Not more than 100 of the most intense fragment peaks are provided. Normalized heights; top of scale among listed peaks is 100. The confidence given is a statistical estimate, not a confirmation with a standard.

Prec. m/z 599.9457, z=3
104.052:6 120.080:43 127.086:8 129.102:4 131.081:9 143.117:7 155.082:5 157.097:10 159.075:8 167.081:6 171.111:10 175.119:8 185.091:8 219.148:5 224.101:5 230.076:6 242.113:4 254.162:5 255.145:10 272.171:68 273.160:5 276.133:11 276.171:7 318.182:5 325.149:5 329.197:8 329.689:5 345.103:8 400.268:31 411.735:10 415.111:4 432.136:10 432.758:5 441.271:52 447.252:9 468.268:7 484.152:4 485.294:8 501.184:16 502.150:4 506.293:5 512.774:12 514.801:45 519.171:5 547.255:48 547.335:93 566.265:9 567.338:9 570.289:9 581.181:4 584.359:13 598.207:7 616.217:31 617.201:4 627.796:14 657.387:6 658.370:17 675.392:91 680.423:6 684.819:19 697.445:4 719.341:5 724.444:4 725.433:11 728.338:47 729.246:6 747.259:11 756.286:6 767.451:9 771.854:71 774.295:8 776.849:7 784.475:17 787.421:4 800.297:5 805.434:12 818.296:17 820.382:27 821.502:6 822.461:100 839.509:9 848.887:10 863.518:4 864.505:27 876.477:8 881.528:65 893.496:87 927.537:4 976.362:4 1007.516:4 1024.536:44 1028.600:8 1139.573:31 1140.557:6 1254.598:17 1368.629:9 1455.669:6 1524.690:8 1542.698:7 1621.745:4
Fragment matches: 175.119 -> y1; 272.171 -> y2; 400.268 -> y3; 547.335 -> y4; 675.392 -> y5; 822.461 -> y6; 411.735 -> y6²⁺; 893.496 -> y7; 447.252 -> y7²⁺; 1024.536 -> y8; 512.774 -> y8²⁺; 1139.573 -> y9; 570.289 -> y9²⁺; 1254.598 -> y10; 627.796 -> y10²⁺; 1368.629 -> y11; 684.819 -> y11²⁺; 1455.669 -> y12; 728.338 -> y12²⁺; 1542.698 -> y13; 771.854 -> y13²⁺; 820.382 -> y14²⁺; 547.255 -> y14³⁺; 848.887 -> y15²⁺; 566.265 -> y15³⁺; 159.075 -> b2; 774.295 -> b8; 976.362 -> b10; 254.162 -> y2-H2O; 255.145 -> y2-NH3; 658.370 -> y5-NH3; 329.689 -> y5-NH3²⁺; 805.434 -> y6-NH3; 876.477 -> y7-NH3; 1007.516 -> y8-NH3; 719.341 -> y12-H2O²⁺; 1524.690 -> y13-H2O; 1621.745 -> y14-H2O; 325.149 -> b4-H2O; 756.286 -> b8-H2O; 131.081 -> a2; 127.086 -> internal-GP-CO; 155.082 -> internal-GP; 157.097 -> internal-PS-CO; 167.081 -> internal-PS-H2O; 185.091 -> internal-PS; 224.101 -> internal-GPS-H2O; 230.076 -> internal-ND; 242.113 -> internal-GPS; 276.133 -> internal-FQ; 276.171 -> internal-FK; 345.103 -> internal-NDD; 432.136 -> internal-SNDD; 616.217 -> internal-PSSNDD; 104.052 -> imm. M; 120.080 -> imm. F
Possible peptides:
- TGPSSNDDMAFQFKPR, secure
Explained intensity: 71%
Bonds covered: 15 of 15
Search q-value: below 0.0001
Protein match: Uncharacterized protein lgals4 isoform X3 (lgals4, A0A9R0BDJ3)
Residues: 1623-1638
Order taken from the database: none

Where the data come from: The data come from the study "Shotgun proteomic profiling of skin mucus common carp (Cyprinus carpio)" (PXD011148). The sample originates from Cyprinus carpio. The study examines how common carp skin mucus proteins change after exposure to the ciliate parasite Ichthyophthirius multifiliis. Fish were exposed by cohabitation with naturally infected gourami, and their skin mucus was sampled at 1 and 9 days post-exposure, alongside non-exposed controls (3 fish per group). Sample conditions: material: skin mucus; treatment: Ichthyophthirius multifiliis exposure by cohabitation; time: 1 day post-exposure; group: exposed 1 day. The digestion used trypsin. The measurements were made on TripleTOF 5600.